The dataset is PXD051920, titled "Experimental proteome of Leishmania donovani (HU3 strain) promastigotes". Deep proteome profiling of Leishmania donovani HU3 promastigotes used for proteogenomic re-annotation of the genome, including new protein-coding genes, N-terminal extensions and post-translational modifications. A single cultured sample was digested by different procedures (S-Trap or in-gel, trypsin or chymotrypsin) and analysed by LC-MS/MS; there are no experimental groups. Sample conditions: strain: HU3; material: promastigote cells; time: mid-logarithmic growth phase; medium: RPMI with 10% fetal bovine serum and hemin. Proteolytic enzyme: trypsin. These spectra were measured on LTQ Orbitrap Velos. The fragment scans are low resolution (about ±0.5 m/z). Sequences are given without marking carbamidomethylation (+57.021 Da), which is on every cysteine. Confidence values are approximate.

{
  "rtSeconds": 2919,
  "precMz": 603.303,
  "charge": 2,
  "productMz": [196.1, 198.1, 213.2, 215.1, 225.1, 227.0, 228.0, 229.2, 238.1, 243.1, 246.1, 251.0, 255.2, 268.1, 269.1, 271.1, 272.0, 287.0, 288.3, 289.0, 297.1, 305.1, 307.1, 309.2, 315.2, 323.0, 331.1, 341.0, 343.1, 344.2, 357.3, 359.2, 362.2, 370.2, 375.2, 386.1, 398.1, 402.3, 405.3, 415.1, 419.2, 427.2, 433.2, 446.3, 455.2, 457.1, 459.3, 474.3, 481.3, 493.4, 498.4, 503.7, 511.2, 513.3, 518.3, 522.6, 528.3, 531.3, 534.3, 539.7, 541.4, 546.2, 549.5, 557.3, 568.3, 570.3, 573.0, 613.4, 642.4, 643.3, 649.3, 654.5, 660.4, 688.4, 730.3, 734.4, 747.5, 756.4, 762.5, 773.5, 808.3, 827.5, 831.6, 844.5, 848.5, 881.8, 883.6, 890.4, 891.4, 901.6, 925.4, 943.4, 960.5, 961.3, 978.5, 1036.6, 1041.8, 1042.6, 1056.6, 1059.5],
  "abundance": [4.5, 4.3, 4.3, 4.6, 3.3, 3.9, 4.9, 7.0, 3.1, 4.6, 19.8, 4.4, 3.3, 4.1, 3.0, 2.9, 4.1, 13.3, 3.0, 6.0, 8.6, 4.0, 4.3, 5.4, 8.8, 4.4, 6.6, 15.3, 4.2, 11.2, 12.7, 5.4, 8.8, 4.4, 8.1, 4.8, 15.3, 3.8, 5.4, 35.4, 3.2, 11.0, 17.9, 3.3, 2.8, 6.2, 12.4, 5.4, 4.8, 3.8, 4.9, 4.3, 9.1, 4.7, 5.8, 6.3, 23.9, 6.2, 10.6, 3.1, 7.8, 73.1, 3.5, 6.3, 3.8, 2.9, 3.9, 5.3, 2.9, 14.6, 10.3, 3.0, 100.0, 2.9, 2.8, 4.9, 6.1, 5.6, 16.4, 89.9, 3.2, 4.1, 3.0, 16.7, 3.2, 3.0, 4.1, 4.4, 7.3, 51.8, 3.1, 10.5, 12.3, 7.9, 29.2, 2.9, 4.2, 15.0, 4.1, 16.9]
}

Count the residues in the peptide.
12 residues long.

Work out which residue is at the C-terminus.
Lysine, i.e. K.

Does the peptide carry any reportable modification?
No, none to report.

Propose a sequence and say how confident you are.
GSCGALNSNVVK (near certain, 99%)

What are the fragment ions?
229.2 y(2)-NH3 | 246.1 y(2) | 287.0 b(3)-H2O | 305.1 b(3) | 344.2 b(4)-H2O | 362.2 b(4) | 405.3 a(5) | 415.1 b(5)-H2O | 433.2 b(5) | 459.3 y(4) | 518.3 a(6) | 528.3 b(6)-H2O | 546.2 b(6) | 643.3 b(7)-NH3 | 660.4 y(6) | 730.3 b(8)-NH3 | 756.4 y(7)-NH3 | 773.5 y(7) | 827.5 y(8)-NH3 | 844.5 y(8) | 883.6 y(9)-H2O | 901.6 y(9) | 943.4 b(10)-NH3 | 960.5 b(10) | 961.3 b(10) 13C | 1042.6 b(11)-NH3 | 1059.5 b(11)